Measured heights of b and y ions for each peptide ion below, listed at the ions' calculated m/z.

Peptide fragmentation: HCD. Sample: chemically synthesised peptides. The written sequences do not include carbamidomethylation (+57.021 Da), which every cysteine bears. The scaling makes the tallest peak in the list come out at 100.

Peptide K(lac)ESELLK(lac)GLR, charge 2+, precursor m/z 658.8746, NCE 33
  [175.119,30] y1
  [288.203,23] y2
  [330.166,25] b2
  [345.224,19] y3
  [417.198,9] b3
  [545.341,17] y4
  [546.241,3] b4
  [658.425,18] y5
  [771.509,18] y6
  [900.551,13] y7
  [987.583,100] y8
  [1116.626,28] y9

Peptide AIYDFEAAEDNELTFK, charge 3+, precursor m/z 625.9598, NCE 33
  [147.113,82] y1
  [185.128,51] b2
  [294.181,86] y2
  [395.229,100] y3
  [463.219,21] b4
  [508.313,81] y4
  [637.356,44] y5
  [739.330,22] b6
  [751.398,49] y6
  [810.367,19] b7
  [866.425,86] y7
  [995.468,75] y8
  [1066.505,51] y9
  [1137.542,51] y10

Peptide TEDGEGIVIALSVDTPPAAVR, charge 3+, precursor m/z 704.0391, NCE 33
  [175.119,44] y1
  [231.098,22] b2
  [305.687,34] y6^2
  [346.124,11] b3
  [513.314,33] y5
  [610.367,98] y6
  [702.294,25] b7
  [711.415,71] y7
  [801.362,44] b8
  [826.442,100] y8
  [914.447,20] b9
  [925.510,22] y9
  [1012.542,47] y10
  [1196.663,15] y12

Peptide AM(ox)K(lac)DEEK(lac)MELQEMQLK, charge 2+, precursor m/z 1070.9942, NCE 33
  [147.113,22] y1
  [219.080,37] b2
  [260.197,43] y2
  [388.255,36] y3
  [419.196,36] b3
  [519.296,65] y4
  [534.223,27] b4
  [648.339,49] y5
  [663.265,17] b5
  [776.397,75] y6
  [792.308,17] b6
  [889.481,64] y7
  [992.424,10] b7
  [1018.524,79] y8
  [1149.564,100] y9
  [1349.680,58] y10
  [1478.723,38] y11
  [1607.766,15] y12
  [1722.792,30] y13
  [1922.909,10] y14

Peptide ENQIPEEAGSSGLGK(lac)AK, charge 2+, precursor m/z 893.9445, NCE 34
  [147.113,1] y1
  [218.150,2] y2
  [244.093,12] b2
  [372.151,45] b3
  [418.266,2] y3
  [475.287,10] y4
  [485.235,6] b4
  [588.372,3] y5
  [645.393,6] y6
  [651.830,5] y13^2
  [708.372,1] y14^2
  [732.425,7] y7
  [819.457,5] y8
  [876.479,11] y9
  [947.516,11] y10
  [1076.558,9] y11
  [1205.601,5] y12
  [1302.654,100] y13
  [1415.738,3] y14

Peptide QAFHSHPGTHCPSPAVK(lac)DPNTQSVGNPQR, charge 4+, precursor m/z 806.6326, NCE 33
  [175.119,44] y1
  [400.230,42] y3
  [514.273,10] y4
  [571.295,100] y5
  [599.302,21] y11^2
  [670.363,35] y6
  [708.321,21] b6
  [757.395,86] y7
  [885.454,36] y8
  [986.501,41] y9
  [1100.544,14] y10
  [1197.597,33] y11

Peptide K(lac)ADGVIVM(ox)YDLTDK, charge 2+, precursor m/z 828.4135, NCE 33
  [147.113,57] y1
  [272.160,26] b2
  [387.187,20] b3
  [444.209,45] b4
  [476.271,20] y4
  [591.298,56] y5
  [1065.529,100] b9
  [1212.618,95] y10

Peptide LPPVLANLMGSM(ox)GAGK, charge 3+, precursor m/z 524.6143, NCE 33
  [147.113,15] y1
  [204.134,29] y2
  [211.144,21] b2
  [275.171,7] y3
  [332.193,13] y4
  [407.265,30] b4
  [479.228,11] y5
  [520.349,27] b5
  [566.260,13] y6
  [591.386,19] b6
  [623.282,100] y7
  [705.429,79] b7
  [754.322,41] y8
  [818.513,21] b8
  [867.406,4] y9

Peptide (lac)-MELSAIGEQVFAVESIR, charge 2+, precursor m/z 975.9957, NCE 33
  [175.119,100] y1
  [288.203,13] y2
  [375.235,53] y3
  [504.278,18] y4
  [603.346,10] y5
  [674.383,11] y6
  [821.452,17] y7
  [920.520,13] y8
  [1048.579,9] y9
  [1234.643,90] y11
  [1347.727,32] y12
  [1418.764,11] y13
  [1505.796,31] y14

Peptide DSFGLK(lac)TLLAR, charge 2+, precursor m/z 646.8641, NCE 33
  [175.119,40] y1
  [203.066,8] b2
  [246.156,100] y2
  [359.240,6] y3
  [407.156,4] b4
  [472.324,5] y4
  [520.240,2] b5
  [573.372,18] y5
  [773.488,24] y6
  [886.572,9] y7
  [943.594,27] y8
  [1118.609,5] b10

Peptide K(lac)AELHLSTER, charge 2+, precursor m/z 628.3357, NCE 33
  [175.119,40] y1
  [272.160,49] b2
  [304.162,4] y2
  [371.696,24] y6^2
  [401.203,78] b3
  [405.209,10] y3
  [428.238,10] y7^2
  [492.241,59] y4
  [492.759,15] y8^2
  [514.287,10] b4
  [528.278,22] y9^2
  [605.325,72] y5
  [651.346,22] b5
  [742.384,100] y6
  [764.430,13] b6
  [851.462,3] b7
  [855.468,57] y7
  [984.511,73] y8
  [1055.548,38] y9
  [1081.552,5] b9

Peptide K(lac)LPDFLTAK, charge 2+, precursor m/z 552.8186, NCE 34
  [147.113,6] y1
  [218.150,4] y2
  [314.207,10] b2
  [319.198,15] y3
  [396.219,11] y7^2
  [411.260,1] b3
  [432.282,6] y4
  [579.350,18] y5
  [694.377,8] y6
  [791.430,100] y7
  [904.514,4] y8